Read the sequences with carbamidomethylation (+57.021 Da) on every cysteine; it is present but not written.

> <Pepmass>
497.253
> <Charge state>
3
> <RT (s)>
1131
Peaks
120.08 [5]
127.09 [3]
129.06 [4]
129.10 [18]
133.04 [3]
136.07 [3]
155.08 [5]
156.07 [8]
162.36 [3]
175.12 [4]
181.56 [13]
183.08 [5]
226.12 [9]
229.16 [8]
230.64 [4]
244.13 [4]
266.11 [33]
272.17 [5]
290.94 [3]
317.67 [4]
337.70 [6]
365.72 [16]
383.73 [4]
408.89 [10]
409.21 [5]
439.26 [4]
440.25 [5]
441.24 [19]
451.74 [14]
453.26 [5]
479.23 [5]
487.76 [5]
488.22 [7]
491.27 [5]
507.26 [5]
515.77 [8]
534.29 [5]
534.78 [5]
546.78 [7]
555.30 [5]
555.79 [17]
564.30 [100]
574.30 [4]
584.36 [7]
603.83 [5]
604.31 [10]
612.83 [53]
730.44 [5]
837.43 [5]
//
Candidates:
1. [Gln->pyro-Glu]-QGPPPQGDKSRSPR [near certain, 99%]
Modified residues: cyclisation to pyroglutamate on the N-terminus | Elemental formula: C62H100N22O21 | Calculated monoisotopic mass: 1488.7433 Da | Cleavages seen: 9 of 13
Fragment assignments: int(GP-CO) 127.09 | int(GP) 155.08 | y1+ 175.12 | int(PQ) 226.12 | b3+ 266.11 | y2+ 272.17 | y6++ 365.72 | y11+++ 408.89 | y12+++ 441.24 | y8++ 451.74 | b10-H2O++ 479.23 | b10++ 488.22 | y9-NH3++ 507.26 | y9++ 515.77 | y10-H2O++ 555.30 | y10-NH3++ 555.79 | y10++ 564.30 | y11-H2O++ 603.83 | y11-NH3++ 604.31 | y11++ 612.83 | y6+ 730.44

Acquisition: The specimen is from Homo sapiens. Endogenous (native) tear fluid peptides were profiled to characterise circulating O-glycopeptides and how O-glycan proximity affects proteolytic cleavage. Tear fluid from two individual donors and one pooled sample was analysed label-free without enzymatic digestion. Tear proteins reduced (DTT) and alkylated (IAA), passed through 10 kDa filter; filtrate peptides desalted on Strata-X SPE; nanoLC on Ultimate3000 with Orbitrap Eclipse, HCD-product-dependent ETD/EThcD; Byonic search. The sample: material: tear fluid; extract: endogenous peptides (10 kDa filtrate). Protease digestion: not performed. Mass spectrometer: Orbitrap Eclipse. Fragmentation method: HCD.